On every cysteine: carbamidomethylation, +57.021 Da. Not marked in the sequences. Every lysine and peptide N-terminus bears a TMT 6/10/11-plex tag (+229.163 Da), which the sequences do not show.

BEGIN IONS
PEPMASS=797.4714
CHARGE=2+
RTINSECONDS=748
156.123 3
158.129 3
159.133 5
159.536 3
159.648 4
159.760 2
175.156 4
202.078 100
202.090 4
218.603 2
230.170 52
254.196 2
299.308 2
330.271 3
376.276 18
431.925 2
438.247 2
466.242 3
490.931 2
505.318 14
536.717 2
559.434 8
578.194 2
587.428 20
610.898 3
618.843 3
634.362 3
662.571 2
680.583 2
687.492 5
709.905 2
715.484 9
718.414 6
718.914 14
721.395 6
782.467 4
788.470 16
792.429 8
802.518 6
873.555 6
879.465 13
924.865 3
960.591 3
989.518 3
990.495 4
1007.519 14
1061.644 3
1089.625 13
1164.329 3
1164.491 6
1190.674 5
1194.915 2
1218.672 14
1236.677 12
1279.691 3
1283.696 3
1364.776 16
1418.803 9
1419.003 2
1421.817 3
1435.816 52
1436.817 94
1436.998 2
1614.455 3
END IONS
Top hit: KQSASEEK (very high, 99%)
Modifications: only the fixed ones
Formula: C60[13C]12H123N14[15N]3O22
Monoisotopic mass: 1592.9342 Da
Precursor mass error: -3.7 ppm
Explained intensity: 37%
Cleavages seen: 7 of 7
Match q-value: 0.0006
Source protein: C-type cytochrome (EU348_13255, A0A411DP69)
Stretches of unproven order: none
Peak identities:
intact tag	230.17
y1	376.28
y2	505.32
a1	559.43
b1	587.43
y3	634.36
a2	687.49
b2	715.48
y4	721.40
p-18(2+)	788.47
y5	792.43
b3	802.52
b4	873.56
y6	879.47
b5	960.59
y7-18	989.52
y7-17	990.50
y7	1007.52
b6	1089.63
a7	1190.67
b7	1218.67

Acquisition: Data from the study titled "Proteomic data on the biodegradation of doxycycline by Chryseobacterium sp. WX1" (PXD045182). The biological material was derived from Chryseobacterium sp. P567. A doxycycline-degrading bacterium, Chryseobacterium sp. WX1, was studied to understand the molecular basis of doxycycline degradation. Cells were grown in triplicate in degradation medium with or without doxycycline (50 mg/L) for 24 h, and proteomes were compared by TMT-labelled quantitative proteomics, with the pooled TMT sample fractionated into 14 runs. The sample: strain: WX1; material: cells; time: 24 h; medium: doxycycline degradation medium. Digestion enzyme: trypsin. Peptides were fragmented with HCD and the spectra were recorded on Orbitrap Exploris 480.